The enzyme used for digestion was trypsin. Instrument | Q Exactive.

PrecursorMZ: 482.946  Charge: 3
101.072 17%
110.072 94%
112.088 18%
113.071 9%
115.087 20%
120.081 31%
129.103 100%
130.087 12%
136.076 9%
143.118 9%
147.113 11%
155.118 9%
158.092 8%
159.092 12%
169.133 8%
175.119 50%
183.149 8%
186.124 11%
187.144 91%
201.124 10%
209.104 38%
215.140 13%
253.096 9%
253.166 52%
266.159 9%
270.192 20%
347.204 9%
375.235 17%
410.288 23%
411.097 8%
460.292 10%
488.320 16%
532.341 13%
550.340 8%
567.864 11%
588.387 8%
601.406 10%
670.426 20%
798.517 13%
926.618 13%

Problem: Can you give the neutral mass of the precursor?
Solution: By the relation M = (m/z − 1.00728) × 3, M is 1445.816 Da.

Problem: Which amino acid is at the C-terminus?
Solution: Residue: arginine (R).

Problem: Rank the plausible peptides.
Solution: {"TLAHKKS[Phospho]ILSLR": "99%"}

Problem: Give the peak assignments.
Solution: {"110.072": "immonium H", "112.088": "immonium R-17", "158.092": "y1-17", "175.119": "y1", "187.144": "a2", "201.124": "internal LS", "209.104": "internal AH", "215.140": "b2", "270.192": "y2-18", "375.235": "y3", "488.320": "y4", "532.341": "y9-98^2", "567.864": "y10-98^2", "601.406": "y5", "670.426": "y6-98", "798.517": "y7-98", "926.618": "y8-98"}

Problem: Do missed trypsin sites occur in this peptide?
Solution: Yes: after K5 and K6 (2 in all).

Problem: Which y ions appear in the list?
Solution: y1, y3, y4 and y5.